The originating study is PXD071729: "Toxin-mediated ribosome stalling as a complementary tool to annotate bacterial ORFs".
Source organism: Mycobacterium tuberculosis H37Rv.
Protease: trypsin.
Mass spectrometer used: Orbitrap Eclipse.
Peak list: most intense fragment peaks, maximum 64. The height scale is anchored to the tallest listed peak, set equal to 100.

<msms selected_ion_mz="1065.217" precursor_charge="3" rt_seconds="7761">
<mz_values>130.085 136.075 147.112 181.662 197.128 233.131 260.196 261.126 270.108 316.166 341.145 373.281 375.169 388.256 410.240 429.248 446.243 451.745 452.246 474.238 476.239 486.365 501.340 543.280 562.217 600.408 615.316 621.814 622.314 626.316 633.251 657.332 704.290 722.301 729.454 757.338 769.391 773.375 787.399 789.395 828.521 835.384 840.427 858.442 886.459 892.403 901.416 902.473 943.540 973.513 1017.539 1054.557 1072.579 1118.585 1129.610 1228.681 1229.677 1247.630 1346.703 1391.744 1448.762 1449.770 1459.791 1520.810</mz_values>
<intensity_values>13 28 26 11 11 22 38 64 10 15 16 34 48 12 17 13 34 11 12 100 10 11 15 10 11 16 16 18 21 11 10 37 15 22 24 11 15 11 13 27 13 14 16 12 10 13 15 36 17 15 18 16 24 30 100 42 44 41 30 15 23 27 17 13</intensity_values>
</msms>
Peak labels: y(1) +K (147.112), y(2) +L (260.196), y(3) +L (373.281), y(4) +I (486.365), y(5) +N (600.408), y(6) +E (729.454), y(7) +V (828.521), y(8) +D (943.540), y(9) +E (1072.579), y(10) +G (1129.610), y(11) +V (1228.681), y(12) +Y (1391.744), y(13) +G (1448.762), b(2) +M[Oxidation]L (261.126), b(3) +N (375.169), b(4) +V (474.238), b(7) +PFA (789.395), b(8) +I (902.473), b(9) +A (973.513), y(1)-NH3 (130.085), b(2)-CH4SO (197.128), b(4)-CH4SO (410.240), a(2) (233.131), a(4) (446.243), internal PFA (316.166), internal PFAI (429.248), internal PFAIAD (615.316), imm. Y (136.075), y(11) 13C (1229.677), y(13) 13C (1449.770)
Candidates, best first: {"M[Oxidation]LNVPFAIADATALTEAGYVGEDVENILLK": "99%"}
Mods: oxidation on M1; Elemental formula: C143H229N33O47S; Calculated mass: 3192.6264 Da; Bond coverage: 19 of 29; Taxon: Mycobacterium tuberculosis; Precursor neutral mass: 3192.629 Da; Residues the ladder does not order: M1-L2, P5-A7, D10-A17